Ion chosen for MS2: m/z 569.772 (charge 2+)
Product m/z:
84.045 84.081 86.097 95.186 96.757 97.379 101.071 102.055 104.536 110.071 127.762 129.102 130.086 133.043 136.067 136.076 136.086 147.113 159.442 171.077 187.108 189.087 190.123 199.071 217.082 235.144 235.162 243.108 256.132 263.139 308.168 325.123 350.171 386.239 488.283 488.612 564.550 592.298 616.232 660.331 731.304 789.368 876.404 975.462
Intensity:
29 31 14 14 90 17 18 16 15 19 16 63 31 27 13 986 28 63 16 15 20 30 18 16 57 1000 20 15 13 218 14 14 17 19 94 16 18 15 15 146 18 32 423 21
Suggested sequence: YVSEGDGGQVK
Assignment confidence: confident, 99%
Molecular formula: C48H75N13O19; Bond coverage: 5 of 10; Source protein: MI domain-containing protein (TRIADDRAFT_64126, B3S3I2); Protein positions: 396-406
Labelled peaks:
- 147.113: y1
- 488.283: y5
- 660.331: y7
- 789.368: y8
- 876.404: y9
- 263.139: b2
- 350.171: b3
- 129.102: y1-H2O
- 130.086: y1-NH3
- 235.144: a2
- 187.108: internal-VS
- 189.087: internal-SE-CO
- 199.071: internal-SE-H2O
- 217.082: internal-SE
- 243.108: internal-GGQ
- 84.045: imm(E-H2O)
- 84.081: imm(K-NH3)
- 101.071: imm(Q)
- 102.055: imm(E)
- 136.076: imm(Y)

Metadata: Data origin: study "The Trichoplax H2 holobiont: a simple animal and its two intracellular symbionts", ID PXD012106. The specimen is from Trichoplax sp. H2. Sample details: material: whole animals. The proteins underwent trypsin digestion. For these measurements the instrument was Q Exactive and fragmentation was done by HCD.